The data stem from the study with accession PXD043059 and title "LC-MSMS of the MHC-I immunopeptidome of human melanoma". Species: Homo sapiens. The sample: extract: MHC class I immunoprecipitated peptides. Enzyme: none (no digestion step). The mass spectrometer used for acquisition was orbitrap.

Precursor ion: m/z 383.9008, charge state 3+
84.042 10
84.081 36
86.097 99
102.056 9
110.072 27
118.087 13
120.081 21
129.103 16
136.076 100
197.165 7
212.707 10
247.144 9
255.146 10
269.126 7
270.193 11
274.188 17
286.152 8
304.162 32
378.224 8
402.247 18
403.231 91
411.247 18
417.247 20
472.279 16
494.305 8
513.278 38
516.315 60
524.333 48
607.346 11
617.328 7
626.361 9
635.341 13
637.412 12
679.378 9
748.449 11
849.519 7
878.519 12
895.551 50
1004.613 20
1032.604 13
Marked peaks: 118.087 (y1+), 255.146 (y2+), 411.247 (y3+), 524.333 (y4+), 637.412 (y5+), 270.193 (b2+), 513.278 (b4+), 626.361 (b5+), 895.551 (b7+), 1032.604 (b8+), 748.449 (y6-NH3+), 878.519 (b7-NH3+), 1004.613 (a8+), 378.224 (p-NH3+++), 86.097 (imm L/I), 110.072 (imm H)
Leading candidate: RLDQLLRHV [0.99]
Mods: none
Formula: C50H88N18O13
Calculated monoisotopic mass: 1148.6778 Da
Error: +2.4 ppm
Matched intensity: 42%
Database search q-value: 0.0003
From protein: Melanoma antigen preferentially expressed in tumors (PRAME, P78395)
Residues: 312-320
Order not shown by the fragments: R1-L2, D3-Q4
Likely co-fragmented peptide: KITEYLERV (3+), giving 274.188 (y2+), 403.231 (y3+), 472.279 (b4+), 516.315 (y4+), 635.341 (b5+), 679.378 (y5+)